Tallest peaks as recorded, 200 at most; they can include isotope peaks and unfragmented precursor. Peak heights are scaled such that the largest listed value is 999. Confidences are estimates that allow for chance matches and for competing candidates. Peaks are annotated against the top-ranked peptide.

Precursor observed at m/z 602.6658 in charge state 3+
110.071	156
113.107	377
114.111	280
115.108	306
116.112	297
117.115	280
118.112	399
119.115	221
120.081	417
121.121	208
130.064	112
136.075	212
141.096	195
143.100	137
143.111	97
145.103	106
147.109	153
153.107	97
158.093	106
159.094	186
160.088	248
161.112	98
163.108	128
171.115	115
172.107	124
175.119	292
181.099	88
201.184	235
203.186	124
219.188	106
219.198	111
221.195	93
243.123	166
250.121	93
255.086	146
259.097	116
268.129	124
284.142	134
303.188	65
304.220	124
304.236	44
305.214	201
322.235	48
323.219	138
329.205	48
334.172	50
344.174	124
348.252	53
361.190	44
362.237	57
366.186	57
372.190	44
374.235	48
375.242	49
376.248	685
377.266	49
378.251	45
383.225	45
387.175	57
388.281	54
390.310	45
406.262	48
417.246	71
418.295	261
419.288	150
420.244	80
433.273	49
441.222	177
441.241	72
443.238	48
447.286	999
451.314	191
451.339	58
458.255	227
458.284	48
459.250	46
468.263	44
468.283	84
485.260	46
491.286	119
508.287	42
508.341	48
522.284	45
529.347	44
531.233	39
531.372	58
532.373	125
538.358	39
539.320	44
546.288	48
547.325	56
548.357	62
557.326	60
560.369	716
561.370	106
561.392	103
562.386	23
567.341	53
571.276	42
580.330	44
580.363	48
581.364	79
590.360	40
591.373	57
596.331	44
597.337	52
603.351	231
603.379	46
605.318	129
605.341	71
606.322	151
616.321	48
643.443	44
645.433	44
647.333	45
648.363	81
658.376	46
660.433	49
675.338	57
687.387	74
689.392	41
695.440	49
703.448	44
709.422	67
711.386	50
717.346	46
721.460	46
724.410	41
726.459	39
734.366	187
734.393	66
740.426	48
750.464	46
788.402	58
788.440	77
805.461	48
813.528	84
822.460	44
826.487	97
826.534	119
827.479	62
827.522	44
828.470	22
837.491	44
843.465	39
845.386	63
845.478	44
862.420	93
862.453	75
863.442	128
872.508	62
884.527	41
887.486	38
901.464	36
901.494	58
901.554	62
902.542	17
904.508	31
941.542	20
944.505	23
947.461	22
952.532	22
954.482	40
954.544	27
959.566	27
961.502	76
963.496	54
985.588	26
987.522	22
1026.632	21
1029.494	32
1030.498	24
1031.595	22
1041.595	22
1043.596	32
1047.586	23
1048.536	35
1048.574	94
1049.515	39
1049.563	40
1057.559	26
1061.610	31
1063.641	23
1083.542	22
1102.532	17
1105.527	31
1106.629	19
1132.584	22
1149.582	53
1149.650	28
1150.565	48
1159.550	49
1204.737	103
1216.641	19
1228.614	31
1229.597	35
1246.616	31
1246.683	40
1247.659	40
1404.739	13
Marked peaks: 175.119 (y1 +R) | 458.255 (y3 +PW) | 605.318 (y4 +F) | 734.366 (y5 +E) | 862.420 (y6 +Q) | 961.502 (y7 +V) | 1048.536 (y8 +S) | 1149.582 (y9 +T) | 1246.616 (y10 +P) | 376.248 (b1 +(itraq8)-A) | 447.286 (b2 +A) | 560.369 (b3 +I) | 158.093 (y1-NH3) | 344.174 (y2-NH3) | 441.222 (y3-NH3) | 717.346 (y5-NH3) | 845.386 (y6-NH3) | 1228.614 (y10-H2O) | 1229.597 (y10-NH3) | 827.479 (b6-H2O) | 348.252 (a1) | 419.288 (a2) | 532.373 (a3) | 159.094 (W immonium) | 305.214 (cleaved tag) | 113.107 (tag reporter) | 114.111 (tag reporter) | 115.108 (tag reporter) | 116.112 (tag reporter) | 117.115 (tag reporter) | 118.112 (tag reporter) | 119.115 (tag reporter) | 121.121 (tag reporter) | 561.370 (b3 isotope)
Putative peptide: (itraq8)-AAIPTSVQEFPWR, confident
Modifications: an iTRAQ 8-plex tag on the N-terminus
Calculated monoisotopic mass: 1804.9779 Da
Precursor error: -1.3 ppm
Intensity explained: 39%
Backbone bonds with an ion: 11 of 12
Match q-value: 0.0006
Measured neutral mass: 1804.976 Da

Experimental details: The sample under study is from Arachis hypogaea. The sample: run type: fraction series; material: shell; extract: high-pH reversed-phase peptide fraction; itraq channels: mixed treatment conditions. The peptides come from proteins digested with trypsin. For these measurements the instrument was TripleTOF 5600.